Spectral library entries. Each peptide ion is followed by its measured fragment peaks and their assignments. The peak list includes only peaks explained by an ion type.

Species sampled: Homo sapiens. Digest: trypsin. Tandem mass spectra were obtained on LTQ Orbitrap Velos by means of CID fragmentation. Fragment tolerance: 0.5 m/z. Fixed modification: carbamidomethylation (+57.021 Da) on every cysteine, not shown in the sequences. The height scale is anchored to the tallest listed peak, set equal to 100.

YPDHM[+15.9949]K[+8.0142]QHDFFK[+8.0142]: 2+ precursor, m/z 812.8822
376.24	16	b3
449.30	62	y3
564.34	32	y4
625.22	100	y9(2+)
701.37	38	y5
735.97	80	b11(2+)
829.41	18	y6
965.49	53	y7
966.47	17	y7 isotope
1095.46	16	y8-NH3
1112.45	52	y8
1113.47	27	y8 isotope
1176.46	28	b9
1177.44	24	b9 isotope
1249.55	20	y9
Chance of being right: 0.99

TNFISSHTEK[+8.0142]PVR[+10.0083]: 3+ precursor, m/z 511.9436
216.09	6	b2
363.19	8	b3
373.80	36	y6(2+)
381.34	5	y3
476.44	13	b4
529.57	37	y9(2+)
586.42	46	y10(2+)
646.39	8	y5
647.44	4	y5 isotope
659.93	100	y11(2+)
747.40	7	y6
Chance of being right: 0.99

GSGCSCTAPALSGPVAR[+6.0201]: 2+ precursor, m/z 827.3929
431.23	3	y4-NH3
448.25	3	y4
505.30	8	y5
591.14	3	b6-H2O
592.29	17	y6
593.16	5	y6 isotope
692.15	3	b7-H2O
705.45	6	y7
706.39	3	y7 isotope
763.19	12	b8-H2O
776.41	4	y8
781.18	4	b8
873.43	100	y9
874.48	42	y9 isotope
944.50	21	y10
945.59	8	y10 isotope
1045.44	12	y11
1046.50	7	y11 isotope
1062.42	4	b11
1063.36	2	b11 isotope
1205.58	5	y12
Chance of being right: 0.99